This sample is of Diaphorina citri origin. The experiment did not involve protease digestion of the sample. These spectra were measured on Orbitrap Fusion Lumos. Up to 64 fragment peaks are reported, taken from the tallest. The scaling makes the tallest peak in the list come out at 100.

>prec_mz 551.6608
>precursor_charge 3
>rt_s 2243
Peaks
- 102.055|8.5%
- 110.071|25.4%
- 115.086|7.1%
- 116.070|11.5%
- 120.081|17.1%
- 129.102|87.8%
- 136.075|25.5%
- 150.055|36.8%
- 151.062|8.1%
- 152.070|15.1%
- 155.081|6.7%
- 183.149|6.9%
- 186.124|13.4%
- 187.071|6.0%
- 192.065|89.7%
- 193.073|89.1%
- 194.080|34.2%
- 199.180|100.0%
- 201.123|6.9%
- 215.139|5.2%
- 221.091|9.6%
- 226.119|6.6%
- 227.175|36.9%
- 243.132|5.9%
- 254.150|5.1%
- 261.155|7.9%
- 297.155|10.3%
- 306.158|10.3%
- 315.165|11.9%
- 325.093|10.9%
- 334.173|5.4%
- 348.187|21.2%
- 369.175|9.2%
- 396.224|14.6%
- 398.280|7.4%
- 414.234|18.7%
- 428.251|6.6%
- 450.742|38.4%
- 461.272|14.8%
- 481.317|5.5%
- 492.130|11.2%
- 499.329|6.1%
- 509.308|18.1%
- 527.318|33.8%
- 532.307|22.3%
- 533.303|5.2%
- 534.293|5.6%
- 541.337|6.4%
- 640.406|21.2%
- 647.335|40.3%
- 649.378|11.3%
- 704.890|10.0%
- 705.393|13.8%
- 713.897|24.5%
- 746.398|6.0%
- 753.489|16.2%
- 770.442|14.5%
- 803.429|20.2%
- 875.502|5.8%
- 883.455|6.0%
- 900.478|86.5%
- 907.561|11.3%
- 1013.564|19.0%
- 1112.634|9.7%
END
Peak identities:
261.155  y2
348.187  y3
461.272  y4
532.307  y5
647.335  y6
746.398  y7
803.429  y8
900.478  y9
450.742  y9^2+
1013.564  y10
1112.634  y11
649.378  y13^2+
713.897  y14^2+
770.442  y15^2+
227.175  b2
541.337  b5
640.406  b6
753.489  b7
907.561  b9
129.102  y1-18
315.165  y6-18^2+
883.455  y9-17
704.890  y14-18^2+
705.393  y14-17^2+
199.180  a2
155.081  internal PG
186.124  internal GK
187.071  internal EG
201.123  internal LS
215.139  internal LE-28
243.132  internal LE
254.150  internal PGV
369.175  internal PGVD
414.234  internal EGKV
428.251  internal LEGK
102.055  imm(E)
Putative peptide: LLEGKVLPGVDALSNK 99%
Modified residues: none
Matched intensity: 58%
Cleavages seen: 13 of 15
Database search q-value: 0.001
Taxon: Diaphorina citri
Precursor neutral mass: 1651.961 Da